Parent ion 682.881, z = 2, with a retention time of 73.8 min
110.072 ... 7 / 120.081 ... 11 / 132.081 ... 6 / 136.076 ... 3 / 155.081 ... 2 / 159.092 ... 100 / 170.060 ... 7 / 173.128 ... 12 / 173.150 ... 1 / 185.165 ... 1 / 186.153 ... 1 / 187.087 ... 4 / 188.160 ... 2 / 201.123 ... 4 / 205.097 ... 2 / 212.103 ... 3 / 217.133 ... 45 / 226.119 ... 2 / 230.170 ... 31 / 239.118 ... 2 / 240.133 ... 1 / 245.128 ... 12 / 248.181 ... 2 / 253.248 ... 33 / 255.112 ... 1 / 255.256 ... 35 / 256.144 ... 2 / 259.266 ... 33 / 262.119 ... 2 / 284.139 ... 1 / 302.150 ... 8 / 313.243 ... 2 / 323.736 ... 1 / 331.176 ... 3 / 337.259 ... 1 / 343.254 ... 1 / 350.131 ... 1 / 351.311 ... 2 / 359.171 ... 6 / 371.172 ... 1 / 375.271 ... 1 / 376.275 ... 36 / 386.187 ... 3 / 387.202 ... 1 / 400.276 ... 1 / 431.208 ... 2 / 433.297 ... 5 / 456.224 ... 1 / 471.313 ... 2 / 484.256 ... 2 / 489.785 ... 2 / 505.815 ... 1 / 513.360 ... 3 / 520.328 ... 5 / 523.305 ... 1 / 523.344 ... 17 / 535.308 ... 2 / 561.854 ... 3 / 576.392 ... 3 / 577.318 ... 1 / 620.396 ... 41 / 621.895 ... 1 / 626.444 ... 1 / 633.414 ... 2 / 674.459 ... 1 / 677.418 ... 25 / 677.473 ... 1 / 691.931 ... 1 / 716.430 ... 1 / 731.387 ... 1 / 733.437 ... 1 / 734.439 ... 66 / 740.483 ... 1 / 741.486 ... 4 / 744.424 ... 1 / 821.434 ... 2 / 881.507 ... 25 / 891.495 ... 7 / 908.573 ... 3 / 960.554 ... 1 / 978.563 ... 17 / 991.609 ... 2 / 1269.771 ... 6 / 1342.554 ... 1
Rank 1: SLWPFGGPFK[TMT6plex]
Assignment confidence: confident
PTMs: a TMT 6/10/11-plex tag on K10
Monoisotopic mass: 1363.7491 Da
Share of listed intensity explained: 68%
Bond coverage: 8 of 9
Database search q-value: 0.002
Protein: p54 protein (p54, O49927)
Protein's organism: Pisum sativum
Annotation:
120.08	immonium F
155.08	int. GP
159.09	immonium W
173.13	a2
201.12	b2
205.10	int. FG
212.10	int. GGP
217.13	int. PF-CO
230.17	cleaved tag
245.13	int. PF
256.14	int. WP-CO
262.12	int. FGG
284.14	int. WP
302.15	int. PFG
359.17	int. PFGG
376.28	y1
387.20	b3
431.21	int. WPF
456.22	int. PFGGP
484.26	b4
489.79	y7^2
523.34	y2
620.40	y3
677.42	y4
734.44	y5
881.51	y6
978.56	y7

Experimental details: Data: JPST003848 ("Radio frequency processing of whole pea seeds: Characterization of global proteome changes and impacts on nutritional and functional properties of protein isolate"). Derived from Lathyrus oleraceus subsp. oleraceus. Digestion: trypsin. Which instrument? Q Exactive.